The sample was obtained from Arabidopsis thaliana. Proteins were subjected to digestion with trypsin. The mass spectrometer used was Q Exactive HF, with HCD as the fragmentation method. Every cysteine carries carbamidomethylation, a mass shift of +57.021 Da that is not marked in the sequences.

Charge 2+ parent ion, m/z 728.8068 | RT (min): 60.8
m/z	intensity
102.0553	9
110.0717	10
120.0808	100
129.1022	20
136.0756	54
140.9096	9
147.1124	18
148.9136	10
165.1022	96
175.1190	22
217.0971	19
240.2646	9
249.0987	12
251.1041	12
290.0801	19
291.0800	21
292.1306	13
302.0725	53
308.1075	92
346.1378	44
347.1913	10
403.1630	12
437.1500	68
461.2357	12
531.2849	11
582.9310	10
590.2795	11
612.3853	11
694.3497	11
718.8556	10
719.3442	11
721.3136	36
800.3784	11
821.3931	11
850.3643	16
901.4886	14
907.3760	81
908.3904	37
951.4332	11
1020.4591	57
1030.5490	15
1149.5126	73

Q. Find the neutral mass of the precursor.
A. (m/z − 1.00728) × 2 = 1455.599 Da.

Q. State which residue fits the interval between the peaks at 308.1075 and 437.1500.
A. Measured gap 129.0425 versus residue mass 129.0426: a match to glutamate (E).

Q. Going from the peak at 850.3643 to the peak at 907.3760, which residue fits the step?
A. Difference 57.0117, in line with glycine (G) (residue mass 57.0215).

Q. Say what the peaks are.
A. y1+ 147.1124; y3+ 347.1913; y4+ 461.2357; y5+ 590.2795; y6+ 721.3136; y7+ 850.3643; y8+ 907.3760; y9+ 1020.4591; y10+ 1149.5126; b2+ 308.1075; b3+ 437.1500; y1-H2O+ 129.1022; internal-CE 290.0801; internal-CEL 403.1630; imm. E 102.0553; imm. F 120.0808

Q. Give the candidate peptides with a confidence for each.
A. FCELGEMENAEK - secure, 99%

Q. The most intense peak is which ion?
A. The peak at m/z 120.0808 is assigned to imm. F, which represents the immonium ion of phenylalanine.

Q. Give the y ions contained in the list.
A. y1, y3, y4, y5, y6, y7, y8, y9 and y10.

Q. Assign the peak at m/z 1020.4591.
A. The annotation at m/z 1020.4591 is y9+, which stands for the last 9 residues (LGEMENAEK), charge 1+.